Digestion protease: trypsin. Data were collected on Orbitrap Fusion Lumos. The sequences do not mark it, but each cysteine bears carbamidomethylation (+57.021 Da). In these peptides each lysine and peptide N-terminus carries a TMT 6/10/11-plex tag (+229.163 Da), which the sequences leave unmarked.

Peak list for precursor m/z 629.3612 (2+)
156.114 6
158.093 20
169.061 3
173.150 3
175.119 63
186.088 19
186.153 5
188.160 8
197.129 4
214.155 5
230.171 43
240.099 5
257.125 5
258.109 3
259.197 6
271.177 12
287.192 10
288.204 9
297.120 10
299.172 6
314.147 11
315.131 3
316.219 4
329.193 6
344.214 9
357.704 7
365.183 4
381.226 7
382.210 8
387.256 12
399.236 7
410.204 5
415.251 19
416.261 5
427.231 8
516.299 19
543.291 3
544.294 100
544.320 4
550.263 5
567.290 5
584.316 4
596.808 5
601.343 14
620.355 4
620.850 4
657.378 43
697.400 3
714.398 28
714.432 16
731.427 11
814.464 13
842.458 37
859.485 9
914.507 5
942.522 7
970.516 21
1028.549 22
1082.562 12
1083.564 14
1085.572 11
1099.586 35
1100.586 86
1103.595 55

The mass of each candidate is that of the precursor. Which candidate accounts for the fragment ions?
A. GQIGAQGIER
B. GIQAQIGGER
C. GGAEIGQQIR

Best fit: C

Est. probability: 99%
Explained peaks:
158.093,y1-NH3
175.119,y1
186.088,int. GQ
230.171,whole tag
240.099,int. GAE-H2O
257.125,int. QQ
258.109,int. GAE
259.197,a1
271.177,y2-NH3
287.192,b1
288.204,y2
299.172,int. IGQ
314.147,int. GQQ
316.219,a2
344.214,b2
387.256,a3
399.236,y3-NH3
415.251,b3
416.261,y3
427.231,int. IGQQ
516.299,a4
544.294,b4
544.320,y4
584.316,y5-NH3
601.343,y5
620.355,prec-H2O²⁺
620.850,prec-NH3²⁺
657.378,b5
697.400,y6-NH3
714.398,b6
714.432,y6
814.464,a7
842.458,b7
914.507,y8
942.522,a8
970.516,b8